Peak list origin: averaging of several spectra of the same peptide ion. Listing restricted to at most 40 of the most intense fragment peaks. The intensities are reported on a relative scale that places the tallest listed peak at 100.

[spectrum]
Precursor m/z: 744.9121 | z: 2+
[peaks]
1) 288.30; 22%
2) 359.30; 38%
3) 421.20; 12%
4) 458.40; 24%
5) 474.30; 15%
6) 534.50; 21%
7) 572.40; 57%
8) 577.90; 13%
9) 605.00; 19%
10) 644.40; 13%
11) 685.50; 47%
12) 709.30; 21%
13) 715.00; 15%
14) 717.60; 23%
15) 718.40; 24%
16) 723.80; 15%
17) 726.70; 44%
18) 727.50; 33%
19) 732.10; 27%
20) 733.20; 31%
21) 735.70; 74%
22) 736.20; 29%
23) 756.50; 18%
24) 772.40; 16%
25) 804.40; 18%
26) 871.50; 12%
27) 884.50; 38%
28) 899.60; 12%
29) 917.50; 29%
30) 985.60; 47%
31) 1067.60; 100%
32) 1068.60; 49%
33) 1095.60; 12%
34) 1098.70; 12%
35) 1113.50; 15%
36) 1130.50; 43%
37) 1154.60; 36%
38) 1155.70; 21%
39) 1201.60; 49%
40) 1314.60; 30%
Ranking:
- FDQLTQALNVAIR (prob. 99%)
PTMs: none
Explained intensity: 49%
Bond coverage: 10 of 12
Protein match: 26S proteasome regulatory subunit rpn1 (rpn1, P87048)
Species: Schizosaccharomyces pombe
Ions assigned: 288.30 [y2], 359.30 [y3], 458.40 [y4], 572.40 [y5], 605.00 [y11-H2O 2+], 685.50 [y6], 735.70 [parent-H2O 2+], 756.50 [y7], 804.40 [b7], 884.50 [y8], 917.50 [b8], 985.60 [y9], 1098.70 [y10], 1113.50 [b10-NH3], 1130.50 [b10], 1201.60 [b11], 1314.60 [b12]

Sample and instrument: Sample origin: Schizosaccharomyces pombe. How were the ions fragmented? By CID. Fragment tolerance: 0.5 m/z.